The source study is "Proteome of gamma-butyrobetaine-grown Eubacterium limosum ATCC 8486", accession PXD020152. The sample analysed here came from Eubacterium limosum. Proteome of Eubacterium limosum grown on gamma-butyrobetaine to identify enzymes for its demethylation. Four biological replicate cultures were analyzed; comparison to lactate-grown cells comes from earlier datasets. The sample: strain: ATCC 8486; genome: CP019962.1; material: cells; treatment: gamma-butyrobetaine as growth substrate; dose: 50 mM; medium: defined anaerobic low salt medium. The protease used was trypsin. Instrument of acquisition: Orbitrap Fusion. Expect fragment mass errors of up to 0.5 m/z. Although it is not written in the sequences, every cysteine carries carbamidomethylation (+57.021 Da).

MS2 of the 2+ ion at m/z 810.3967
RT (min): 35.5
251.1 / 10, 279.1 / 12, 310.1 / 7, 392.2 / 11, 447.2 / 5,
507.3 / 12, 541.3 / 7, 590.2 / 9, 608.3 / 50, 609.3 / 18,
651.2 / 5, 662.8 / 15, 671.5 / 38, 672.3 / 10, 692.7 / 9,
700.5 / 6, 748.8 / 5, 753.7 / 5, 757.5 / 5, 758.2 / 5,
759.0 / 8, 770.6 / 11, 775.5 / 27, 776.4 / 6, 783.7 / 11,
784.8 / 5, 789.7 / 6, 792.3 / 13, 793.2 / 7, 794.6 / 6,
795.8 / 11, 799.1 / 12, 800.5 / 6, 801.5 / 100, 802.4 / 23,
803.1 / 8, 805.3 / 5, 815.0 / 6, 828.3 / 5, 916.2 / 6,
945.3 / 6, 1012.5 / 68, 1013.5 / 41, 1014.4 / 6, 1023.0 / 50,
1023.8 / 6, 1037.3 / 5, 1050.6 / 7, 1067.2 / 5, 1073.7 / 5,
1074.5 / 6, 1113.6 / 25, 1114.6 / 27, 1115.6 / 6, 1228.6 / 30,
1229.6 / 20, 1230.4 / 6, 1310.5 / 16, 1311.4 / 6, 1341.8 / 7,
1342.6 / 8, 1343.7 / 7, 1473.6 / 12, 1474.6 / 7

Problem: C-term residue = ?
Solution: Lysine, K.

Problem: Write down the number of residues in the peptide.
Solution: 13 residues long.

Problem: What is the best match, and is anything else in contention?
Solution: DYLDTPYTDLIYK
Match confidence: confident, 99%

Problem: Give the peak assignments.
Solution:
251.1  a2
279.1  b2
310.1  y2
392.2  b3
507.3  b4
590.2  b5-H2O
608.3  b5
609.3  b5 13C
671.5  y11²⁺
801.5  parent-H2O²⁺
1012.5  y8
1013.5  y8 13C
1113.6  y9
1228.6  y10
1229.6  y10 13C
1310.5  b11
1311.4  b11 13C
1341.8  y11
1473.6  b12
1474.6  b12 13C

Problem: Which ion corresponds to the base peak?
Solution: m/z 801.5 corresponds to parent-H2O²⁺, i.e. the whole peptide after loss of water.